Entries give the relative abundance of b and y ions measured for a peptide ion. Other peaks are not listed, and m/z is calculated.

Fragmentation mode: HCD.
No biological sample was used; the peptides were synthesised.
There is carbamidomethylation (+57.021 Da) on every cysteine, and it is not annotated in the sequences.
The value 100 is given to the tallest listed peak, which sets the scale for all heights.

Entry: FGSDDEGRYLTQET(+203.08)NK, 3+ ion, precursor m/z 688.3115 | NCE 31
BEGIN PEAKS
m/z=147.113, abundance=18, ann=y1
m/z=205.097, abundance=61, ann=b2
m/z=261.156, abundance=44, ann=y2
m/z=292.129, abundance=12, ann=b3
m/z=407.156, abundance=11, ann=b4
m/z=432.678, abundance=1, ann=b8 2+
m/z=514.209, abundance=4, ann=b9 2+
m/z=522.183, abundance=12, ann=b5
m/z=565.283, abundance=1, ann=y3
m/z=570.751, abundance=1, ann=b10 2+
m/z=621.275, abundance=4, ann=b11 2+
m/z=651.226, abundance=4, ann=b6
m/z=685.305, abundance=7, ann=b12 2+
m/z=749.826, abundance=9, ann=b13 2+
m/z=771.376, abundance=1, ann=y11 2+
m/z=822.384, abundance=1, ann=y5
m/z=828.889, abundance=100, ann=y12 2+
m/z=864.348, abundance=10, ann=b8
m/z=886.403, abundance=3, ann=y13 2+
m/z=923.432, abundance=3, ann=y6
m/z=958.429, abundance=8, ann=y15 2+
m/z=958.911, abundance=7, ann=b15 2+
m/z=1027.412, abundance=9, ann=b9
m/z=1140.496, abundance=23, ann=b10
m/z=1241.543, abundance=14, ann=b11
m/z=1369.602, abundance=16, ann=b12
m/z=1498.645, abundance=22, ann=b13
END PEAKS

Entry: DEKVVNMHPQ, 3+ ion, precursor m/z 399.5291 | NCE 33
BEGIN PEAKS
m/z=147.076, abundance=76, ann=y1
m/z=244.129, abundance=100, ann=y2
m/z=245.077, abundance=7, ann=b2
m/z=363.174, abundance=7, ann=y6 2+
m/z=373.172, abundance=10, ann=b3
m/z=381.188, abundance=11, ann=y3
m/z=408.700, abundance=2, ann=b7 2+
m/z=472.240, abundance=39, ann=b4
m/z=476.755, abundance=4, ann=y8 2+
m/z=512.229, abundance=9, ann=y4
m/z=626.271, abundance=12, ann=y5
m/z=725.340, abundance=6, ann=y6
m/z=824.408, abundance=2, ann=y7
END PEAKS

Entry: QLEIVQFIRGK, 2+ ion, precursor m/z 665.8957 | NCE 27
BEGIN PEAKS
m/z=147.113, abundance=3, ann=y1
m/z=204.134, abundance=11, ann=y2
m/z=242.150, abundance=49, ann=b2
m/z=360.235, abundance=29, ann=y3
m/z=371.193, abundance=53, ann=b3
m/z=374.727, abundance=2, ann=y6 2+
m/z=424.261, abundance=10, ann=y7 2+
m/z=473.319, abundance=22, ann=y4
m/z=480.803, abundance=12, ann=y8 2+
m/z=484.277, abundance=22, ann=b4
m/z=545.324, abundance=25, ann=y9 2+
m/z=564.332, abundance=3, ann=b9 2+
m/z=583.345, abundance=11, ann=b5
m/z=592.843, abundance=16, ann=b10 2+
m/z=601.866, abundance=17, ann=y10 2+
m/z=620.388, abundance=53, ann=y5
m/z=711.404, abundance=4, ann=b6
m/z=748.446, abundance=99, ann=y6
m/z=847.515, abundance=100, ann=y7
m/z=858.472, abundance=4, ann=b7
m/z=960.599, abundance=47, ann=y8
m/z=971.556, abundance=2, ann=b8
m/z=1089.641, abundance=72, ann=y9
m/z=1127.657, abundance=4, ann=b9
m/z=1184.679, abundance=1, ann=b10
m/z=1202.726, abundance=6, ann=y10
END PEAKS

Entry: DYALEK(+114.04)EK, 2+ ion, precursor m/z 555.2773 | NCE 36
BEGIN PEAKS
m/z=147.113, abundance=11, ann=y1
m/z=276.155, abundance=7, ann=y2
m/z=279.098, abundance=94, ann=b2
m/z=350.135, abundance=37, ann=b3
m/z=518.293, abundance=52, ann=y3
m/z=647.336, abundance=63, ann=y4
m/z=760.420, abundance=60, ann=y5
m/z=831.457, abundance=100, ann=y6
END PEAKS

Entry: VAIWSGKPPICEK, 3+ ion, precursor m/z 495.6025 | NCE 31
BEGIN PEAKS
m/z=147.113, abundance=9, ann=y1
m/z=171.113, abundance=38, ann=b2
m/z=276.155, abundance=3, ann=y2
m/z=284.197, abundance=7, ann=b3
m/z=372.191, abundance=19, ann=y6 2+
m/z=436.186, abundance=7, ann=y3
m/z=436.239, abundance=1, ann=y7 2+
m/z=464.750, abundance=5, ann=y8 2+
m/z=470.276, abundance=2, ann=b4
m/z=508.266, abundance=41, ann=y9 2+
m/z=549.270, abundance=1, ann=y4
m/z=557.308, abundance=1, ann=b5
m/z=601.305, abundance=75, ann=y10 2+
m/z=646.323, abundance=14, ann=y5
m/z=657.847, abundance=30, ann=y11 2+
m/z=693.366, abundance=32, ann=y12 2+
m/z=743.376, abundance=100, ann=y6
m/z=871.471, abundance=2, ann=y7
m/z=928.492, abundance=10, ann=y8
m/z=1015.524, abundance=21, ann=y9
m/z=1201.603, abundance=3, ann=y10
END PEAKS

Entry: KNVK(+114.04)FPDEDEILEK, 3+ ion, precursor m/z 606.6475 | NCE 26
BEGIN PEAKS
m/z=147.113, abundance=7, ann=y1
m/z=243.145, abundance=3, ann=b2
m/z=276.155, abundance=6, ann=y2
m/z=292.679, abundance=7, ann=b4 2+
m/z=342.214, abundance=13, ann=b3
m/z=366.214, abundance=11, ann=b5 2+
m/z=389.239, abundance=9, ann=y3
m/z=414.740, abundance=9, ann=b6 2+
m/z=472.253, abundance=9, ann=b7 2+
m/z=502.324, abundance=6, ann=y4
m/z=536.775, abundance=6, ann=b8 2+
m/z=544.261, abundance=100, ann=y9 2+
m/z=584.351, abundance=19, ann=b4
m/z=594.288, abundance=3, ann=b9 2+
m/z=617.796, abundance=13, ann=y10 2+
m/z=631.366, abundance=9, ann=y5
m/z=658.810, abundance=5, ann=b10 2+
m/z=715.352, abundance=4, ann=b11 2+
m/z=731.420, abundance=56, ann=b5
m/z=738.864, abundance=6, ann=y11 2+
m/z=746.393, abundance=18, ann=y6
m/z=771.894, abundance=2, ann=b12 2+
m/z=788.399, abundance=3, ann=y12 2+
m/z=836.415, abundance=1, ann=b13 2+
m/z=845.420, abundance=4, ann=y13 2+
m/z=875.436, abundance=22, ann=y7
m/z=943.500, abundance=2, ann=b7
m/z=990.463, abundance=23, ann=y8
m/z=1087.515, abundance=47, ann=y9
m/z=1234.584, abundance=5, ann=y10
END PEAKS

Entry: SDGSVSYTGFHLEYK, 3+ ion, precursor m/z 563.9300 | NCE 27
BEGIN PEAKS
m/z=147.113, abundance=10, ann=y1
m/z=203.066, abundance=55, ann=b2
m/z=260.088, abundance=18, ann=b3
m/z=310.176, abundance=30, ann=y2
m/z=347.120, abundance=9, ann=b4
m/z=439.219, abundance=7, ann=y3
m/z=446.188, abundance=3, ann=b5
m/z=447.229, abundance=2, ann=y7 2+
m/z=497.753, abundance=22, ann=y8 2+
m/z=552.303, abundance=7, ann=y4
m/z=579.285, abundance=26, ann=y9 2+
m/z=622.801, abundance=100, ann=y10 2+
m/z=672.335, abundance=45, ann=y11 2+
m/z=689.362, abundance=10, ann=y5
m/z=715.851, abundance=15, ann=y12 2+
m/z=744.362, abundance=79, ann=y13 2+
m/z=801.875, abundance=13, ann=y14 2+
m/z=836.430, abundance=8, ann=y6
m/z=893.452, abundance=33, ann=y7
m/z=994.499, abundance=39, ann=y8
m/z=1157.563, abundance=14, ann=y9
m/z=1244.595, abundance=22, ann=y10
END PEAKS

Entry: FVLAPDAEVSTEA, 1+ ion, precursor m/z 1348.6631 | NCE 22
BEGIN PEAKS
m/z=360.228, abundance=3, ann=b3
m/z=431.265, abundance=7, ann=b4
m/z=643.345, abundance=4, ann=b6
m/z=714.382, abundance=14, ann=b7
m/z=843.425, abundance=39, ann=b8
m/z=918.405, abundance=100, ann=y9
m/z=942.493, abundance=87, ann=b9
m/z=989.442, abundance=40, ann=y10
m/z=1029.525, abundance=25, ann=b10
m/z=1102.526, abundance=19, ann=y11
m/z=1130.573, abundance=17, ann=b11
m/z=1259.615, abundance=55, ann=b12
END PEAKS

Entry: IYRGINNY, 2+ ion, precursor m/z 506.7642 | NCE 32
BEGIN PEAKS
m/z=182.081, abundance=100, ann=y1
m/z=277.155, abundance=4, ann=b2
m/z=296.124, abundance=18, ann=y2
m/z=359.206, abundance=11, ann=b6 2+
m/z=416.227, abundance=6, ann=b7 2+
m/z=433.256, abundance=16, ann=b3
m/z=490.277, abundance=19, ann=b4
m/z=603.361, abundance=32, ann=b5
m/z=717.404, abundance=92, ann=b6
m/z=736.374, abundance=26, ann=y6
m/z=831.447, abundance=86, ann=b7
m/z=899.437, abundance=35, ann=y7
END PEAKS

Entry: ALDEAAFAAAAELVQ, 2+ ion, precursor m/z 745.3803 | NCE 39
BEGIN PEAKS
m/z=147.076, abundance=100, ann=y1
m/z=185.128, abundance=13, ann=b2
m/z=246.145, abundance=30, ann=y2
m/z=300.155, abundance=12, ann=b3
m/z=359.229, abundance=1, ann=y3
m/z=429.198, abundance=8, ann=b4
m/z=500.235, abundance=7, ann=b5
m/z=571.272, abundance=12, ann=b6
m/z=718.341, abundance=8, ann=b7
m/z=789.378, abundance=10, ann=b8
m/z=860.415, abundance=10, ann=b9
m/z=931.452, abundance=7, ann=b10
m/z=1002.489, abundance=2, ann=b11
END PEAKS

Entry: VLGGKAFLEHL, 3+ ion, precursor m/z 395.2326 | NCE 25
BEGIN PEAKS
m/z=132.102, abundance=5, ann=y1
m/z=213.160, abundance=25, ann=b2
m/z=269.161, abundance=12, ann=y2
m/z=398.203, abundance=4, ann=y3
m/z=429.248, abundance=5, ann=y7 2+
m/z=457.758, abundance=6, ann=y8 2+
m/z=486.269, abundance=100, ann=y9 2+
m/z=511.287, abundance=6, ann=y4
m/z=542.811, abundance=59, ann=y10 2+
m/z=658.356, abundance=11, ann=y5
m/z=729.393, abundance=21, ann=y6
m/z=914.509, abundance=2, ann=y8
m/z=971.531, abundance=2, ann=y9
END PEAKS

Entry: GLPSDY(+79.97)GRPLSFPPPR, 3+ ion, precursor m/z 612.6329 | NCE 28
BEGIN PEAKS
m/z=171.113, abundance=10, ann=b2
m/z=466.277, abundance=19, ann=y4
m/z=562.322, abundance=5, ann=y10 2+
m/z=612.276, abundance=10, ann=b11 2+
m/z=683.837, abundance=19, ann=y11 2+
m/z=741.350, abundance=38, ann=y12 2+
m/z=784.867, abundance=86, ann=y13 2+
m/z=833.393, abundance=100, ann=y14 2+
m/z=910.515, abundance=5, ann=y8
END PEAKS

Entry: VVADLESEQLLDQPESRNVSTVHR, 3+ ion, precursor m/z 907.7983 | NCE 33
BEGIN PEAKS
m/z=175.119, abundance=33, ann=y1
m/z=199.144, abundance=38, ann=b2
m/z=270.181, abundance=5, ann=b3
m/z=312.178, abundance=3, ann=y2
m/z=385.208, abundance=12, ann=b4
m/z=498.292, abundance=3, ann=b5
m/z=512.294, abundance=2, ann=y4
m/z=528.289, abundance=12, ann=y9 2+
m/z=599.326, abundance=6, ann=y5
m/z=641.337, abundance=17, ann=y11 2+
m/z=705.366, abundance=100, ann=y12 2+
m/z=762.879, abundance=13, ann=y13 2+
m/z=812.437, abundance=4, ann=y7
m/z=819.421, abundance=16, ann=y14 2+
m/z=875.963, abundance=13, ann=y15 2+
m/z=939.993, abundance=15, ann=y16 2+
m/z=1004.514, abundance=10, ann=y17 2+
m/z=1048.030, abundance=49, ann=y18 2+
m/z=1055.570, abundance=3, ann=y9
m/z=1105.550, abundance=2, ann=b20 2+
m/z=1112.551, abundance=29, ann=y19 2+
m/z=1169.093, abundance=21, ann=y20 2+
m/z=1226.607, abundance=16, ann=y21 2+
m/z=1262.125, abundance=28, ann=y22 2+
m/z=1312.663, abundance=2, ann=b12
END PEAKS